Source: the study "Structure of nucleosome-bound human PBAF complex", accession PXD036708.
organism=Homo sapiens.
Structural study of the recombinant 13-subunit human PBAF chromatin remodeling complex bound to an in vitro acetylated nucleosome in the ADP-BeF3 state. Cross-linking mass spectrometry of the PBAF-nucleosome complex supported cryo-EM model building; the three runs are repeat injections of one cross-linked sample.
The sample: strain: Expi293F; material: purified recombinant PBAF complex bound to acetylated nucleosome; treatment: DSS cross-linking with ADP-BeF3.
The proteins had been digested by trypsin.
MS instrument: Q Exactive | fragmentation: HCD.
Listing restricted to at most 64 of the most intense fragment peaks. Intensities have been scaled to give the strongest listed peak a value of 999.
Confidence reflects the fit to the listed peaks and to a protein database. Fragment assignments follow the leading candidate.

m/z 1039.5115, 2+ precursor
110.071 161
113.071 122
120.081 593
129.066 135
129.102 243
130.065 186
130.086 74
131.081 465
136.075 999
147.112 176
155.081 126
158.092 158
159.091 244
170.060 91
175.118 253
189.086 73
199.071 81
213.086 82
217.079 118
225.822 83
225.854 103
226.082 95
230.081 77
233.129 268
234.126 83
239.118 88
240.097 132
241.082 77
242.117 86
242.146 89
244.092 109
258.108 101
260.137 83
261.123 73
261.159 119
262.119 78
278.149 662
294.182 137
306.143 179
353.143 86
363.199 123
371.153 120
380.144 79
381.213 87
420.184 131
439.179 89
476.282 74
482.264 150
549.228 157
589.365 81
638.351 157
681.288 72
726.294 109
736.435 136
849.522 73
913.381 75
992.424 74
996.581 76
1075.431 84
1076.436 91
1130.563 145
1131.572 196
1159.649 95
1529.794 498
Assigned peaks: y1+ +R 175.118 | y3+ +ST 363.199 | y4+ +L 476.282 | y5+ +L 589.365 | y6+ +F 736.435 | y7+ +I 849.522 | y8+ +F 996.581 | y9+ +Y 1159.649 | y13+ 1529.794 | b2+ +[Carbamidomethyl]-TF 306.143 | b3+ +N 420.184 | b4+ +E 549.228 | y1-NH3+ 158.092 | a1+ 131.081 | a2+ 278.149 | internal PG 155.081 | internal ST 189.086 | internal SE-H2O 199.071 | internal SE 217.079 | internal NE-H2O 226.082 | internal NE 244.092 | internal FI 261.159 | internal FN 262.119 | internal EPGS 371.153 | internal SEY 380.144 | internal PGSEYF 681.288 | F immonium 120.081 | Y immonium 136.075
Suggested sequence: [Carbamidomethyl]-TFNEPGSEYFIFLLSTR
Estimated probability: 0.75
Neutral mass: 2077.008 Da